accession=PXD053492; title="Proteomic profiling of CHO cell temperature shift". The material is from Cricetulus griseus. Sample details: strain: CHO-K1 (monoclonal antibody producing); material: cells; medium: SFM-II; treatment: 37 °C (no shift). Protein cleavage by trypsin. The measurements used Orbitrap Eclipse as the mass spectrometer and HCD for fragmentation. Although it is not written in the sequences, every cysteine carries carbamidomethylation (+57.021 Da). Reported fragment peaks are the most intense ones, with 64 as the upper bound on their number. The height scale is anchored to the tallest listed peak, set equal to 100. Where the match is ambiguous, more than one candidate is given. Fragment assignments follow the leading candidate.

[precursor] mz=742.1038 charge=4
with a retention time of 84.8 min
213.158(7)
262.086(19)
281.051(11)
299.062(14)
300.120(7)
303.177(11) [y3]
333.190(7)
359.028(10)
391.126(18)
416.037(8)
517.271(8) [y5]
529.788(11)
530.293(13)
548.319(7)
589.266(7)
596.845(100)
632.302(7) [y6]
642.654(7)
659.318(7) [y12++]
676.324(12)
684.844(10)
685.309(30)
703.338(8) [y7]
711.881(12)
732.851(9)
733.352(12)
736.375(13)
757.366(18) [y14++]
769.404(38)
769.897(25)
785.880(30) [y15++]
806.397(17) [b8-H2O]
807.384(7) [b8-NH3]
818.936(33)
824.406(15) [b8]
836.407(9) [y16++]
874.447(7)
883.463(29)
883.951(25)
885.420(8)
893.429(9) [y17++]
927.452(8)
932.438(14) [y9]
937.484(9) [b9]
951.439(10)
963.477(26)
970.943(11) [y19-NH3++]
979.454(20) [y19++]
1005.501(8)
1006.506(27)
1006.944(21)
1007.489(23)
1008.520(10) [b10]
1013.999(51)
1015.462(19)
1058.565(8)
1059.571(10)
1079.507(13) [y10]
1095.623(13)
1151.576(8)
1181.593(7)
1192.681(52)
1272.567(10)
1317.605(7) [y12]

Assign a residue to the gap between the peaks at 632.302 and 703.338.
Peak-to-peak difference 71.036; matches alanine (A), residue mass 71.037.

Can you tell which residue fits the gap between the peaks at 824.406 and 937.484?
Here the gap is 113.078, a match for leucine or isoleucine (L/I) with its residue mass of 113.084.

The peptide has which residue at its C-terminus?
Arginine, written R.

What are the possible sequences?
APHNGFLSLAGDNTGPVTHFTQADVDAGR (0.90)

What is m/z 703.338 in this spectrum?
The ion y7 accounts for m/z 703.338: the last 7 residues (ADVDAGR), charge 1+.

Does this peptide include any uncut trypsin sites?
The peptide contains none.